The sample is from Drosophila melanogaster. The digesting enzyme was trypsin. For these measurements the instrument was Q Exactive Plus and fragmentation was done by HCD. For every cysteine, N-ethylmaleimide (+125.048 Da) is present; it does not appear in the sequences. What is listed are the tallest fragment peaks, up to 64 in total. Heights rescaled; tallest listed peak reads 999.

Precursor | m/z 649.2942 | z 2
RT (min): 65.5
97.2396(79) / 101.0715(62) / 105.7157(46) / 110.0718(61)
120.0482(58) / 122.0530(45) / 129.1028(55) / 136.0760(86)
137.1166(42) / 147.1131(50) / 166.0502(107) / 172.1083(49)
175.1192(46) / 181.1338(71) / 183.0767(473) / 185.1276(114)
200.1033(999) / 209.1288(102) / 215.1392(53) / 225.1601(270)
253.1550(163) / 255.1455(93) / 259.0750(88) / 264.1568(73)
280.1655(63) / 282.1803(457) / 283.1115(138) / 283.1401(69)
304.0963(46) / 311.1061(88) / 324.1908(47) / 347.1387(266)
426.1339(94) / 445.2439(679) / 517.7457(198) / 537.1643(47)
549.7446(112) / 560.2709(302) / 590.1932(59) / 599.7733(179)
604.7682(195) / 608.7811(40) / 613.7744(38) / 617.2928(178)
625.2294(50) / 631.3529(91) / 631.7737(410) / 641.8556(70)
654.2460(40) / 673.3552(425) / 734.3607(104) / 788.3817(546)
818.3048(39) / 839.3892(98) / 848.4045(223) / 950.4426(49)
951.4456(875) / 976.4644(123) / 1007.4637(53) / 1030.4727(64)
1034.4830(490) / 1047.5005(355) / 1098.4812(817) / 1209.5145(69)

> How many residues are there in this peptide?
10 residues.

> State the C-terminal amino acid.
Arginine, R.

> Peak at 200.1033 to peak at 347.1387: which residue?
The gap equals 147.0354 and corresponds to methionine (M) with oxidation, which has a residue mass of 147.0354.

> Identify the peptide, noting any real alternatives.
{"AQM[Oxidation]YDLDYPR[Label:13C(6)15N(4)]": 0.99}

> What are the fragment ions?
200.1033  b2
951.4456  y7
1098.4812  y8
445.2439  y3
788.3817  y6
1034.4830  y8-CH4SO
183.0767  b2-NH3
282.1803  y2
673.3552  y5
560.2709  y4
347.1387  b3
517.7457  y8-CH4SO^2
604.7682  y9-H2O^2
617.2928  precursor-CH4SO^2
283.1115  internal M[Oxidation]Y-CO
185.1276  y1
549.7446  y8^2
426.1339  internal M[Oxidation]YD
311.1061  internal M[Oxidation]Y
136.0760  immonium Y
1209.5145  y9-NH3
283.1401  b3-CH4SO
101.0715  immonium Q
625.2294  b5
172.1083  a2
613.7744  y9^2